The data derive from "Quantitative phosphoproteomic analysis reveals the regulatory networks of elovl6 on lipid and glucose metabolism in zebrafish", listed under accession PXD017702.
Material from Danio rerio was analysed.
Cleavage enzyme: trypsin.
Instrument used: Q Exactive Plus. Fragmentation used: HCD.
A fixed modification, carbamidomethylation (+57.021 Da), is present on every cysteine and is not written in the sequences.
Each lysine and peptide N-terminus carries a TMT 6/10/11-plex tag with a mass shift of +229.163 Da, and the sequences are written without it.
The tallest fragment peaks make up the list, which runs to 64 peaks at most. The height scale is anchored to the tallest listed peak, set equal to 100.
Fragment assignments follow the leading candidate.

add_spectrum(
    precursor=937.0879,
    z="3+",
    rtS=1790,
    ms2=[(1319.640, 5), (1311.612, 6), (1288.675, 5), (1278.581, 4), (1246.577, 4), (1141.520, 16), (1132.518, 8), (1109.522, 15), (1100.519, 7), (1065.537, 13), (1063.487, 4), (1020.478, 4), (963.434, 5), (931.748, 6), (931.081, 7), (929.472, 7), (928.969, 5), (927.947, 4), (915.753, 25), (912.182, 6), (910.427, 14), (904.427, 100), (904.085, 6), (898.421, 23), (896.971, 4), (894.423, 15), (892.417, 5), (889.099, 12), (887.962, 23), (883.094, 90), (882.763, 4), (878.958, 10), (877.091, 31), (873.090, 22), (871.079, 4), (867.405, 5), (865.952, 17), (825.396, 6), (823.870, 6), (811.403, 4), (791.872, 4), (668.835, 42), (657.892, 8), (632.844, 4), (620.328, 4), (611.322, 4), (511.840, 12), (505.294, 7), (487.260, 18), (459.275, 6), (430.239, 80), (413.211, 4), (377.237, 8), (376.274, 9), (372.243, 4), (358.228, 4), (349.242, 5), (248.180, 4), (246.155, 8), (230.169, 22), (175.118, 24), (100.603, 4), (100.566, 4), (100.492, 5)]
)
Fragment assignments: prec-H3PO4+++ (904.427) | y4 (430.239) | b10++ (668.835) | prec-CH4SO+++ (915.753) | y1 (175.118) | intact tag (230.169) | b19-H3PO4++ (1141.520) | b8 (1065.537) | b1 (377.237) | y2 (246.155) | b2 (505.294) | prec-H2O+++ (931.081) | b13++ (825.396) | y15-H3PO4++ (823.870) | b10-NH3 (1319.640) | b15++ (963.434) | a1 (349.242) | b9++ (611.322) | b17++ (1063.487) | y4-NH3 (413.211)
Leading candidate: FQSTGSLDRDPSEM(+15.99)ELSSS(+79.97)PSAR
Confidence: good
Other candidates: FQSTGSLDRDPSEM(+15.99)ELS(+79.97)SSPSAR (speculative); FQSTGSLDRDPSEM(+15.99)ELSS(+79.97)SPSAR (speculative)
The fragments leave the site open.
Mods: oxidation on M14 and phosphorylation on S19
Molecular formula: C109[13C]4H183N31[15N]O47PS
Monoisotopic mass: 2808.2476 Da
Precursor error: -2.0 ppm
Protein match: A-kinase anchor protein 13 isoform X1 (akap13, A0A8M3AWE0)
Protein positions: 2448-2470
Precursor neutral mass: 2808.242 Da